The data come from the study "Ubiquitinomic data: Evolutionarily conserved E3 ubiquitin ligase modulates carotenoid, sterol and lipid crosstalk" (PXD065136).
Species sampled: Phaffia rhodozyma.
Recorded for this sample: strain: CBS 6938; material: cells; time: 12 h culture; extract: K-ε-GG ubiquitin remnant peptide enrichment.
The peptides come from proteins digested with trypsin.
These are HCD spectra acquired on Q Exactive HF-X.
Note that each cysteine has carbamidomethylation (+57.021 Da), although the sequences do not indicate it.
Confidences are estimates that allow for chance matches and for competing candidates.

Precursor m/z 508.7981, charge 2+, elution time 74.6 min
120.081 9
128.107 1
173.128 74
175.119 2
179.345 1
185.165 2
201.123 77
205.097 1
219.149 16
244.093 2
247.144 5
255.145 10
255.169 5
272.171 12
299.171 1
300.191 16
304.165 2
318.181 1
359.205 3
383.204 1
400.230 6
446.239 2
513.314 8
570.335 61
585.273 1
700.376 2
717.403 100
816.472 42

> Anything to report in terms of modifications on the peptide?
No modification to report.

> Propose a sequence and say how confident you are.
SLVFGLQPR, very high

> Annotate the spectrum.
F immonium = 120.081, a2 = 173.128, y1 = 175.119, b2 = 201.123, FG internal = 205.097, VF-CO internal = 219.149, VF internal = 247.144, y2-NH3 = 255.145, y2 = 272.171, GLQ internal = 299.171, b3 = 300.191, VFG internal = 304.165, FGL internal = 318.181, y6²⁺ = 359.205, y3-NH3 = 383.204, y3 = 400.230, FGLQ internal = 446.239, y4 = 513.314, y5 = 570.335, y6-NH3 = 700.376, y6 = 717.403, y7 = 816.472

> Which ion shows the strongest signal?
It is y6 at m/z 717.403: the last 6 residues (FGLQPR), charge 1+.

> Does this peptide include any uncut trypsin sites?
Zero.